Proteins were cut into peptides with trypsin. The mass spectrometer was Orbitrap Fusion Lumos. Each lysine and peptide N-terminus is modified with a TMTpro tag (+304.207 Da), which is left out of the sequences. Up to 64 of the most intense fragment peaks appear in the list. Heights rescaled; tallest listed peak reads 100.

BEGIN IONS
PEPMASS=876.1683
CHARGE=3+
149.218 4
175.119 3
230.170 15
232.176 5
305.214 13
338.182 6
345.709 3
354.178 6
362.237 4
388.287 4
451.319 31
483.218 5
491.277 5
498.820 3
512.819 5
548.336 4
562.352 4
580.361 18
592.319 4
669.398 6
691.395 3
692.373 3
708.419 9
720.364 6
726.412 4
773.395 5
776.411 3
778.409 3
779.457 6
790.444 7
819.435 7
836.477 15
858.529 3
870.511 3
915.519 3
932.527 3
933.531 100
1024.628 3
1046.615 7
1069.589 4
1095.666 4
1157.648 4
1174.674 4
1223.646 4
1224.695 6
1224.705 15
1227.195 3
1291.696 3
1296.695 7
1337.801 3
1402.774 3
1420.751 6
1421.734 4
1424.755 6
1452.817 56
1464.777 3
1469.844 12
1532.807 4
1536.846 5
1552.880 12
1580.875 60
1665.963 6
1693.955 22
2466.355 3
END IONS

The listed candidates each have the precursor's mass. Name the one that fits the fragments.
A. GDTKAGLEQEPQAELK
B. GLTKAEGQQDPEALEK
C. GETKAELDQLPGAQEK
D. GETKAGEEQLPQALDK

(C)

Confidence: high
Fragment matches: cleaved tag 305.214, y3-H2O^2+ 345.709, internal-PGAQ 354.178, b1 362.237, y1 451.319, internal-PGAQE 483.218, b2 491.277, b4^2+ 512.819, b5^2+ 548.336, y2-H2O 562.352, y2 580.361, b3 592.319, b7^2+ 669.398, y3-NH3 691.395, y3 708.419, y4 779.457, y5 836.477, y6-H2O 915.519, y6 933.531, b4 1024.628, y7 1046.615, b5 1095.666, y8-NH3 1157.648, y8 1174.674, b6 1224.705, b7 1337.801, y10 1402.774, b8 1452.817, a9 1552.880, b9 1580.875, a10 1665.963, b10 1693.955